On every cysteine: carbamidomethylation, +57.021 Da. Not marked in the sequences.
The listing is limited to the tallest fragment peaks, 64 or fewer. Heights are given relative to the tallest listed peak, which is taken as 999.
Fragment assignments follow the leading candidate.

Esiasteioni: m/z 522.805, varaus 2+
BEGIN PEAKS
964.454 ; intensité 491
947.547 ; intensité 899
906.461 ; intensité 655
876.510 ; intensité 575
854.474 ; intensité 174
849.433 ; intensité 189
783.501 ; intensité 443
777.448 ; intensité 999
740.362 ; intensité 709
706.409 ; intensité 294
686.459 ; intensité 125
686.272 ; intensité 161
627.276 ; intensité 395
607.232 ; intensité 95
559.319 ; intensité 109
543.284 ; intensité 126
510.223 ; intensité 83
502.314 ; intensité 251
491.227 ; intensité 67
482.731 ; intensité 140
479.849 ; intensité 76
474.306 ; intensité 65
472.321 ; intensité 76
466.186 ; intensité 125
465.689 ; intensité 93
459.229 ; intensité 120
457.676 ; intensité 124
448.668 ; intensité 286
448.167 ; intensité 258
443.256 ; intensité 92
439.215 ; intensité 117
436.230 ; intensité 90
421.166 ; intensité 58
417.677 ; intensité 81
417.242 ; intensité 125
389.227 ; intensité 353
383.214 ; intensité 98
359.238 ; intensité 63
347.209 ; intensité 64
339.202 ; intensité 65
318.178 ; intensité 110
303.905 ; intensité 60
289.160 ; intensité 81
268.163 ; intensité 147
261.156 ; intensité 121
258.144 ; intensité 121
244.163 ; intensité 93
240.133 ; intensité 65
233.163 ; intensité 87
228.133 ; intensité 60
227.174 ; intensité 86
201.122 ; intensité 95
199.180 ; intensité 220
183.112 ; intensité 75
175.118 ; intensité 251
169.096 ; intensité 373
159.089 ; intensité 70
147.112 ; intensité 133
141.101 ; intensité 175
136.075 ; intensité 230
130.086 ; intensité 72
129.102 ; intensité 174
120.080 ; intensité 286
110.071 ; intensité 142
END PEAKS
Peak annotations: y1 +K = 147.112, y4 +LLE = 502.314, y6 +GF = 706.409, y7 +A = 777.448, y7 2+ = 389.227, y8 +V = 876.510, y9 +A = 947.547, b2 +PA = 169.096, b3 +V = 268.163, b4 +A = 339.202, b6 +GF = 543.284, y1-H2O = 129.102, y1-NH3 = 130.086, y2-H2O = 258.144, a2 = 141.101, internal-VAG = 228.133, internal-GFL = 318.178, F immonium = 120.080
Best candidate: PAVAGFLLEK (0.99)
Modified residues: none | Molecular formula: C50H81N11O13 | Theoretical neutral mass: 1043.6015 Da | Intensity explained: 41% | Bond coverage: 6 of 9 | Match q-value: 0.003 | From protein: Phosphoglycerate kinase (A6XGS2) | Residues: 205-214 | Neutral mass: 1043.595 Da

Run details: Origin (species): Polytomella sp. SAG 198.80. Sample details: strain: SAG 198.80; material: cells; medium: HAP medium with acetate (1 gC/L); time: exponential growth phase. Proteolysis: trypsin. Note that the instrument was Q Exactive HF.